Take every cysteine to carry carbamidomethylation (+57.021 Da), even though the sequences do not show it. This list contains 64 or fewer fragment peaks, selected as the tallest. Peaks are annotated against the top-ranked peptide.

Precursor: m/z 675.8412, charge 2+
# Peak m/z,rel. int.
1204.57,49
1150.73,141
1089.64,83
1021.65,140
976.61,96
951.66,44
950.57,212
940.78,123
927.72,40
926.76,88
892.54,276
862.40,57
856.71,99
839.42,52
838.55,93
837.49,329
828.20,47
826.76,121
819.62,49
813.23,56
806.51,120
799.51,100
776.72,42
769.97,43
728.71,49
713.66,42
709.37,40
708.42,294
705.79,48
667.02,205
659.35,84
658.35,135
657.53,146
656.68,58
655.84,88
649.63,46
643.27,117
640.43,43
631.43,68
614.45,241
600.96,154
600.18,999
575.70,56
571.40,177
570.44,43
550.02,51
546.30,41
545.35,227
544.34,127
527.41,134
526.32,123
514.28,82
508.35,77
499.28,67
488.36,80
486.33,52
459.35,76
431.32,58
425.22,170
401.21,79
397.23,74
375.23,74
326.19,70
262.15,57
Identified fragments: 837.49 y7 | 708.42 y6 | 545.35 y5 | 950.57 y8 | 667.02 p-H2O^2 | 1150.73 y10 | 1021.65 y9 | 527.41 y5-H2O | 806.51 b7 | 643.27 b6 | 976.61 b9 | 838.55 y7 iso1 | 1089.64 b10 | 514.28 b5 | 488.36 y4 | 401.21 b4 | 375.23 y3 | 262.15 y2 | 486.33 a5 | 1204.57 b11 | 951.66 y8 iso1 | 640.43 y11^2 | 546.30 y5 iso1 | 709.37 y6 iso1
Putative IDs:
1) AEEALEYGLIDK (prob. 99%)
Modified residues: none
Calculated mass: 1349.6715 Da
Share of listed intensity explained: 39%
Bond coverage: 11 of 11
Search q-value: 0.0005
Order taken from the database: none

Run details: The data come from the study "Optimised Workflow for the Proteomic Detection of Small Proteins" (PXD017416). This one is from Bacillus subtilis subsp. subtilis str. 168. Protease used: trypsin. Fragmentation by CID. MS2 resolution: low (0.5 m/z tolerance).